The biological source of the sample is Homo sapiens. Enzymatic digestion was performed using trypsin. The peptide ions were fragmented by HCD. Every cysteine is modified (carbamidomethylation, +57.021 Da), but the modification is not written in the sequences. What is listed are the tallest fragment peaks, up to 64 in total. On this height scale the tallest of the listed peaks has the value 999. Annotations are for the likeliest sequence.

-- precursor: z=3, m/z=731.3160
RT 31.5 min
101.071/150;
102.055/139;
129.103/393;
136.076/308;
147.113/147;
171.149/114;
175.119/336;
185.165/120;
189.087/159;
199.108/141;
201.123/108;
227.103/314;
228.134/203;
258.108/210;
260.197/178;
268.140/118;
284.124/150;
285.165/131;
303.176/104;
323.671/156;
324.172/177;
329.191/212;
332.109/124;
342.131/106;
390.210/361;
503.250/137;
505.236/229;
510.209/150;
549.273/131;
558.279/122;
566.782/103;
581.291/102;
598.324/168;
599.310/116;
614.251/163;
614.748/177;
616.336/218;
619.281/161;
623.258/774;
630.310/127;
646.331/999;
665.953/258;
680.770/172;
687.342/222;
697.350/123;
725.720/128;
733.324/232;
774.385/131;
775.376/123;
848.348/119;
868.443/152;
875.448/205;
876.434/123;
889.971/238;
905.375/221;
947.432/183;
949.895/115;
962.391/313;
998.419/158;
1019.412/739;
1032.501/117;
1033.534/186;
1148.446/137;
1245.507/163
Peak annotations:
175.12,y1 +R
303.18,y2 +Q
390.21,y3 +S
505.24,y4 +D
619.28,y5 +N
733.32,y6 +N
848.35,y7 +D
905.38,y8 +G
962.39,y9 +G
1019.41,y10 +G
510.21,y10^2+
1148.45,y11 +E
1245.51,y12 +P
623.26,y12^2+
680.77,y13^2+ +D
189.09,b2 +TS
503.25,b5 +SLN
616.34,b6 +L
947.43,b9 +SED
285.17,y2-18
614.25,y12-18^2+
614.75,y12-17^2+
258.11,b3-18
598.32,b6-18
199.11,int. PE-28
201.12,int. SL
227.10,int. PE
228.13,int. LN
284.12,int. PEG
332.11,int. SED
342.13,int. EDP
101.07,imm(Q)
102.06,imm(E)
Likeliest peptide: TSSLNLSEDPEGGGDNNDSQR (prob. 99%)
Chemical formula: C84H134N28O41
Calculated monoisotopic mass: 2190.9261 Da
Intensity explained: 55%
Backbone bonds with an ion: 16 of 20
Residues the ladder does not order: T1-S2, S3-N5, S7-E8